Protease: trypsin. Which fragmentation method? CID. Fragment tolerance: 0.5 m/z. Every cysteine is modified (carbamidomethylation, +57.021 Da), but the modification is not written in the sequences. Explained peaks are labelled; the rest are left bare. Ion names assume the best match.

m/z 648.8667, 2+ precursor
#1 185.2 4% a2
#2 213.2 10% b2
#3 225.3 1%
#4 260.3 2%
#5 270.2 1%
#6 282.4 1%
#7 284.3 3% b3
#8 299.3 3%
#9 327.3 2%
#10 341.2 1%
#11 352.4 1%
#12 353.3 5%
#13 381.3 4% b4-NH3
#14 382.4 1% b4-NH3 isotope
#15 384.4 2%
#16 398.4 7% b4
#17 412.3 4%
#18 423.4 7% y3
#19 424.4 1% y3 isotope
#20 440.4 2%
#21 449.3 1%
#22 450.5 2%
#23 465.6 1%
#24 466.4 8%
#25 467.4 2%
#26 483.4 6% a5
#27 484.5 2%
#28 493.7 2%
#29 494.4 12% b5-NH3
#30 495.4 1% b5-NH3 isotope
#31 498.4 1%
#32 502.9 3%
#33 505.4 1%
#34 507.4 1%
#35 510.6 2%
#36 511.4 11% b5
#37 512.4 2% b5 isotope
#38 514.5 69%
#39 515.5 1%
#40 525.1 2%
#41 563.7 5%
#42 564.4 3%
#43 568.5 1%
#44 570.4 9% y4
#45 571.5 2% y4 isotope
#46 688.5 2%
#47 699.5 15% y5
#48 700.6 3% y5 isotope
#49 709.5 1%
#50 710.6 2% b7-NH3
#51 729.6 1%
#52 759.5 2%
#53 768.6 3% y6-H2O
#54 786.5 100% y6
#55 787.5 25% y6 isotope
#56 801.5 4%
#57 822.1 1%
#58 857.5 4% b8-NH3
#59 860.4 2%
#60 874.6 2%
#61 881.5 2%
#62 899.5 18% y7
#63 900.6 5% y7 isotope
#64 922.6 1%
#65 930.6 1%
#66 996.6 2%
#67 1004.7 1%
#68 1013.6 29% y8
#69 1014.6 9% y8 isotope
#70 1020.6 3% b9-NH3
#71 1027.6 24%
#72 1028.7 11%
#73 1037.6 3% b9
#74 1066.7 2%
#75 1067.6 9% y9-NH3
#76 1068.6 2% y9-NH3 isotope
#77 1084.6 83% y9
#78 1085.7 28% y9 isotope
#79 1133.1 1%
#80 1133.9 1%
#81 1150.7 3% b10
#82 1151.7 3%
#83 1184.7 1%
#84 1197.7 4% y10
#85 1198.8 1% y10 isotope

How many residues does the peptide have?
Length: 11 residues.

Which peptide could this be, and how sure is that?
{"VLANLSEFYLK": "99%"}

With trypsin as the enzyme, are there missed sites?
It has none.

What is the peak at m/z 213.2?
It is b2 at m/z 213.2: the first 2 residues (VL), charge 1+.

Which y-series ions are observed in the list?
y3, y4, y5, y6, y7, y8, y9 and y10.

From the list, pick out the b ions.
b2, b3, b4, b5, b9 and b10.